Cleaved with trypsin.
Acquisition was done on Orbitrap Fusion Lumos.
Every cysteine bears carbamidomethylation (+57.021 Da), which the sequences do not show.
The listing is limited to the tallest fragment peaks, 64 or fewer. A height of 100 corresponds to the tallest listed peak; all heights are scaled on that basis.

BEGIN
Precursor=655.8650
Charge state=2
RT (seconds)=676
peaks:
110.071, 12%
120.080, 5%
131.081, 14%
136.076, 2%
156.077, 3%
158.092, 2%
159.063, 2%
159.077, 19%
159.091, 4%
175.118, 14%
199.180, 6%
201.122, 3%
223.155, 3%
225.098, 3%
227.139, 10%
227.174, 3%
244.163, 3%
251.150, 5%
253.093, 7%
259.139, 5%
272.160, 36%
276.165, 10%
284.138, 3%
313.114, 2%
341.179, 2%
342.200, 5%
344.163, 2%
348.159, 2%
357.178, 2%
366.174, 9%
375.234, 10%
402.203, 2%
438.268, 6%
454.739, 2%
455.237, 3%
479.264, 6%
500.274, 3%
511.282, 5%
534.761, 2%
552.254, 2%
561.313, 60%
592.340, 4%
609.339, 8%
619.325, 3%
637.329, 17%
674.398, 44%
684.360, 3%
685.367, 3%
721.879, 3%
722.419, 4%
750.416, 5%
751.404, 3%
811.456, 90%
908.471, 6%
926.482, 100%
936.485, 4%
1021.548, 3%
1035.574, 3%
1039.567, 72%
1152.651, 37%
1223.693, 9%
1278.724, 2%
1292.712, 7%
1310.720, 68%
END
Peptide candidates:
1. SALLDHIWVTR (99%)
PTMs: none
Bond coverage: 10 of 10
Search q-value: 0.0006
Precursor neutral mass: 1309.715 Da
Order taken from the database: none
Fragment matches: 110.071: immonium H, 131.081: a2, 158.092: y1-NH3, 159.077: b2, 159.091: immonium W, 175.118: y1, 199.180: LL-CO internal, 201.122: VT internal, 223.155: HI-CO internal, 225.098: DH-CO internal, 227.174: LL internal, 244.163: a3, 251.150: HI internal, 253.093: DH internal, 259.139: y2-NH3, 272.160: b3, 276.165: y2, 342.200: LLD internal, 366.174: LDH internal, 375.234: y3, 454.739: y7-H2O 2+, 455.237: y7-NH3 2+, 479.264: LLDH internal, 500.274: b5, 511.282: y8-H2O 2+, 552.254: DHIW internal, 561.313: y4, 609.339: a6, 619.325: b6-H2O, 637.329: b6, 674.398: y5, 722.419: a7, 750.416: b7, 811.456: y6, 908.471: y7-H2O, 926.482: y7, 936.485: b8, 1021.548: y8-H2O, 1039.567: y8, 1152.651: y9, 1223.693: y10, 1310.720: prec